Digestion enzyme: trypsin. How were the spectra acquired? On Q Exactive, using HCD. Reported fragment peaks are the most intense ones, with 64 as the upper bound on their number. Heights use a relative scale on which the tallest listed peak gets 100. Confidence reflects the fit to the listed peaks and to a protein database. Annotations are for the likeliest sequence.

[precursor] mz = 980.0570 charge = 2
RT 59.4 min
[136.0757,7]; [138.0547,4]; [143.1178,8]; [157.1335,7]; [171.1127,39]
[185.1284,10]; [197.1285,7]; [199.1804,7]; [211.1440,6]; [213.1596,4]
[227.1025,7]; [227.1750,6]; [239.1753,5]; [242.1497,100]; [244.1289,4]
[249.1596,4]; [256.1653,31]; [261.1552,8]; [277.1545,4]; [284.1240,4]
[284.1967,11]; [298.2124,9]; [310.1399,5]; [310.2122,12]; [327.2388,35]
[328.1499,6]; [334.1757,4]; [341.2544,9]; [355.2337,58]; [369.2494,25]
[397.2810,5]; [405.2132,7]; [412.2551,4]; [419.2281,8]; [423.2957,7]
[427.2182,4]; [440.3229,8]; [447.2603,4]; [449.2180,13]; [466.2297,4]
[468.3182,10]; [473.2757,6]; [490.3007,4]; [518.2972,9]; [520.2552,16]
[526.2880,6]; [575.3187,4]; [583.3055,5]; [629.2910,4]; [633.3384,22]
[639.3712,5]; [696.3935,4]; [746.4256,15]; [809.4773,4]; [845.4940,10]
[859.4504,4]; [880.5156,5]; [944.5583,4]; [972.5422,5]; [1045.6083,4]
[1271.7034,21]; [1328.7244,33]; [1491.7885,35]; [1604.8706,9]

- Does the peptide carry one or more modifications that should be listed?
  No reportable modification.

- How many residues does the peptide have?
  19 residues long.

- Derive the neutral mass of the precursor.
  (m/z − 1.00728) × 2 = 1958.099 Da.

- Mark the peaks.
  261.1552  y2 +NK
449.2180  y4 +GM
520.2552  y5 +A
633.3384  y6 +L
746.4256  y7 +I
845.4940  y8 +V
944.5583  y9 +V
1045.6083  y10 +T
1271.7034  y12 +PE
1328.7244  y13 +G
1491.7885  y14 +Y
1604.8706  y15 +I
171.1127  b2 +VA
242.1497  b3 +A
355.2337  b4 +L
468.3182  b5 +I
244.1289  y2-NH3
143.1178  a2
327.2388  a4
440.3229  a5
157.1335  AL-CO internal
185.1284  AL internal
199.1804  LI-CO internal
213.1596  VI internal
227.1025  PE internal
227.1750  LI internal
249.1596  IY-CO internal
256.1653  AAL internal
277.1545  IY internal
284.1240  GPE internal
298.2124  ALI internal
310.1399  PET-H2O internal
328.1499  PET internal
334.1757  IYG internal
369.2494  AALI internal
397.2810  VILA internal
427.2182  PETV internal
447.2603  LIYG internal
526.2880  PETVV internal
639.3712  PETVVI internal
136.0757  imm. Y

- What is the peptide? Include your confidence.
  VAALIYGPETVVILAGMNK (0.99)